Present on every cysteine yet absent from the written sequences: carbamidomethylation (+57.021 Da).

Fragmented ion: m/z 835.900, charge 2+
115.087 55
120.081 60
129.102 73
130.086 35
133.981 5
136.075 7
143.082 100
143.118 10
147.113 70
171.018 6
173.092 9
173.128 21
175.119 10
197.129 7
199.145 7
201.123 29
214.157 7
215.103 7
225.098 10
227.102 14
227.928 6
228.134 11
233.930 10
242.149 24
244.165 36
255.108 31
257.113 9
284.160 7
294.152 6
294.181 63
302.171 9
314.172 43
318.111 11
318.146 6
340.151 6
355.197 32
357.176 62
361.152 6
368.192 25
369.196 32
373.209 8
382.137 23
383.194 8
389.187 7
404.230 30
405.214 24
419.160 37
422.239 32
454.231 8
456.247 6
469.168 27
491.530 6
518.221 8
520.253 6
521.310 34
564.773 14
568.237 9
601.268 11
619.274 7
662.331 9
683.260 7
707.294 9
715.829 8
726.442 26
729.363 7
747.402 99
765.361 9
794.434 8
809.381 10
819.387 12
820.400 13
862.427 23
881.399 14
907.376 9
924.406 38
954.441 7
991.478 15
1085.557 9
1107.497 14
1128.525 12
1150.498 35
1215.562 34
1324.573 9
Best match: [Carbamyl]-VVDVSHEDPEVQFK, probability 90%
Bond coverage: 12 of 13
Taxon: Homo sapiens
Precursor neutral mass: 1669.785 Da
Labelled peaks:
- y1, 147.113
- y2, 294.181
- y3, 422.239
- y4, 521.310
- y6, 747.402
- y7, 862.427
- y8, 991.478
- y9, 1128.525
- y9++, 564.773
- y10, 1215.562
- b1, 143.082
- b2, 242.149
- b3, 357.176
- b4, 456.247
- b7, 809.381
- b8, 924.406
- b10, 1150.498
- y1-H2O, 129.102
- y1-NH3, 130.086
- y3-H2O, 404.230
- y3-NH3, 405.214
- b6-H2O, 662.331
- a1, 115.087
- a2, 214.157
- internal VD, 215.103
- internal SH, 225.098
- internal PE, 227.102
- internal VQ, 228.134
- internal VDV, 314.172
- internal HED, 382.137
- internal PEVQ, 454.231
- internal SHED, 469.168
- immonium F, 120.081

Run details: Species: Homo sapiens. Experimental condition: material: lung tissue; clinical group: lung squamous cell carcinoma tumor; method: label-free LC-MS/MS, Q Exactive, basic reversed-phase fractionation; fraction: bRPLC fraction 02. Fragmentation was done with HCD.